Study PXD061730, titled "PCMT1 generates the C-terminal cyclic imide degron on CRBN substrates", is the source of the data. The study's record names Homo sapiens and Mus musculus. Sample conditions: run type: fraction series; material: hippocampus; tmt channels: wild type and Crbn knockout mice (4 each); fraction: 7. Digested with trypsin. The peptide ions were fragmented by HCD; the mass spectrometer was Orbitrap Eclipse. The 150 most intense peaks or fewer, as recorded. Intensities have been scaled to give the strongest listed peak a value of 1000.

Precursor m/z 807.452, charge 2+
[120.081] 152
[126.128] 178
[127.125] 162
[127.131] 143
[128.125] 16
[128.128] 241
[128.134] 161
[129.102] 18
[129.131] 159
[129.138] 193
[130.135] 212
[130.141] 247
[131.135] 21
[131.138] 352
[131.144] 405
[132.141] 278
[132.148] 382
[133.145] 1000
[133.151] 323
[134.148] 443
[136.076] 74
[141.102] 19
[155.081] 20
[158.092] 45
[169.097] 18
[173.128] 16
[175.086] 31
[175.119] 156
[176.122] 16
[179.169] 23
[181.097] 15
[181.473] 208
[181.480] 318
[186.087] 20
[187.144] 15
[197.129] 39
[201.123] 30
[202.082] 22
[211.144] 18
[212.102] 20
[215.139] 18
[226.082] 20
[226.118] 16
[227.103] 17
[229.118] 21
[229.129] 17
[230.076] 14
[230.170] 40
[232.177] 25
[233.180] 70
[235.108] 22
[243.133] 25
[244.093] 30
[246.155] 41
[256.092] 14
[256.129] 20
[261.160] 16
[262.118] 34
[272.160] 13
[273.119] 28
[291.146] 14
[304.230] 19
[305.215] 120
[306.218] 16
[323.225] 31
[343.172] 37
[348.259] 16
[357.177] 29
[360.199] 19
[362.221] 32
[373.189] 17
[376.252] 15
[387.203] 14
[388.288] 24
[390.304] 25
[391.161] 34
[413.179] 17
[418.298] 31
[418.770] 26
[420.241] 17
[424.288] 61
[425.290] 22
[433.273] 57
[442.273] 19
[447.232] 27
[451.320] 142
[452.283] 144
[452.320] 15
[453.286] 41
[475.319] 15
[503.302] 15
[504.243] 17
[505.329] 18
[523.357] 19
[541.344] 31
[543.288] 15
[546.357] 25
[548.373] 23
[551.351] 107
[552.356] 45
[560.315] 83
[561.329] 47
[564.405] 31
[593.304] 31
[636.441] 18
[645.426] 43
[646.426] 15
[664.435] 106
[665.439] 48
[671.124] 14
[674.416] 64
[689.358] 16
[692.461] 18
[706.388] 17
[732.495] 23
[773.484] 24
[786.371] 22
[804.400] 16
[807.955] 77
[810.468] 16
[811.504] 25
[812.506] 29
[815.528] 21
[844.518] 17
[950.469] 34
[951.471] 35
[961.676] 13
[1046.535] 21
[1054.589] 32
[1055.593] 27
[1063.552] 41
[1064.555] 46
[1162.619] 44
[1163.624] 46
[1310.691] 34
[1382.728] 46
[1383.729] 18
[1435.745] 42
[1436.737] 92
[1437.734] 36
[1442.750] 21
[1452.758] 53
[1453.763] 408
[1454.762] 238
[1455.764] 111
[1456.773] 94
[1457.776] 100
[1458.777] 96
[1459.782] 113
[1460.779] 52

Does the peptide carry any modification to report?
Yes. Present: a TMTpro tag on the N-terminus.

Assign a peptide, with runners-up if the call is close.
[TMTpro]-FVIFNELSNAR
Estimated confidence: very strong, 99%
Alternatives: nothing close

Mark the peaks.
120.081: immonium F | 126.128: tag reporter | 127.125: tag reporter | 127.131: tag reporter | 128.125: tag reporter | 128.128: tag reporter | 128.134: tag reporter | 129.131: tag reporter | 129.138: tag reporter | 130.135: tag reporter | 130.141: tag reporter | 131.135: tag reporter | 131.138: tag reporter | 131.144: tag reporter | 132.141: tag reporter | 132.148: tag reporter | 133.145: tag reporter | 133.151: tag reporter | 134.148: tag reporter | 158.092: y1-NH3+ | 175.119: y1+ | 176.122: y1+ M+1 | 229.129: y2-NH3+ | 246.155: y2+ | 273.119: internal SNA | 305.215: cleaved tag | 306.218: cleaved tag M+1 | 343.172: y3-NH3+ | 357.177: internal NEL | 360.199: y3+ | 391.161: internal FNE | 424.288: a1+ | 425.290: a1+ M+1 | 447.232: y4+ | 452.283: b1+ | 453.286: b1+ M+1 | 504.243: internal IFNE | 523.357: a2+ | 543.288: y5-NH3+ | 551.351: b2+ | 552.356: b2+ M+1 | 560.315: y5+ | 636.441: a3+ | 664.435: b3+ | 665.439: b3+ M+1 | 689.358: y6+ | 786.371: y7-NH3+ | 811.504: b4+ | 950.469: y8+ | 951.471: y8+ M+1 | 1046.535: y9-NH3+ | 1054.589: b6+ | 1055.593: b6+ M+1 | 1063.552: y9+ | 1064.555: y9+ M+1 | 1162.619: y10+ | 1163.624: y10+ M+1

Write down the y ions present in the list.
y1, y2, y3, y4, y5, y6, y8, y9 and y10.

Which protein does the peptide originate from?
Integrator complex subunit 1 (Ints1, Q6P4S8, Mus musculus), residues 446 to 456.

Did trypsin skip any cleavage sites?
It has none.

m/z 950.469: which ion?
m/z 950.469: y8+, the last 8 residues (FNELSNAR), charge 1+.